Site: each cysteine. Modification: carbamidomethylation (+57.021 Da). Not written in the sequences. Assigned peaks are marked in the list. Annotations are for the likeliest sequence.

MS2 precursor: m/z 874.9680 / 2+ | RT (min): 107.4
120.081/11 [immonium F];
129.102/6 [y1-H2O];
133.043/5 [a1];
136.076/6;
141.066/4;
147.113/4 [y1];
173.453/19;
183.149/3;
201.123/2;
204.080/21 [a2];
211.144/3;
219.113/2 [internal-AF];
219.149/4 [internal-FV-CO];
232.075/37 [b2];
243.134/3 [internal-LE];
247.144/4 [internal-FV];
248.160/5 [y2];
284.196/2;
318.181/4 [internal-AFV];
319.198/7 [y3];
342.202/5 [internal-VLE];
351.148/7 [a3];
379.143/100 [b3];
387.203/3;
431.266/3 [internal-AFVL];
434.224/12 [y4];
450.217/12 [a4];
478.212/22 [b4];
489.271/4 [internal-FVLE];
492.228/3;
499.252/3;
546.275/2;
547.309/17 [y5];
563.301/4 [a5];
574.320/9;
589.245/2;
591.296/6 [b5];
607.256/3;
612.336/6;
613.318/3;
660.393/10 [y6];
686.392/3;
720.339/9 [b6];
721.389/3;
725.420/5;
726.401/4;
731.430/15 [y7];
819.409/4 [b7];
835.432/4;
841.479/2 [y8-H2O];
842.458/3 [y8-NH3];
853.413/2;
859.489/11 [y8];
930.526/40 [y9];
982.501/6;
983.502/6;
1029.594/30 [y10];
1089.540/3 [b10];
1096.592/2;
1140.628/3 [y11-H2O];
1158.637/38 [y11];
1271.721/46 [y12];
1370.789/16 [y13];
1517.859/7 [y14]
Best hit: CAFVLEVAQAILDATK
Confidence in the match: 0.99
Modified residues: only the fixed ones
Precursor error: +2.1 ppm
Backbone bonds with an ion: 14 of 15
Organism: Sulfurospirillum multivorans
Precursor neutral mass: 1747.921 Da
Likely interfering peptide: IASMLGILPITSVDLIFNFPTQTK/3 at m/z 873.82, with y5 574.32, b7 686.39, y6 721.39, y7 835.43, y8 982.50

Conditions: Species listed for the study: Sulfurospirillum multivorans and Sulfurospirillum cavolei NBRC 109482. Sample details: material: cells; extract: crude extract, short SDS gel cleanup. Cleavage enzyme: trypsin. Mass spectrometer Orbitrap Fusion, fragmentation HCD.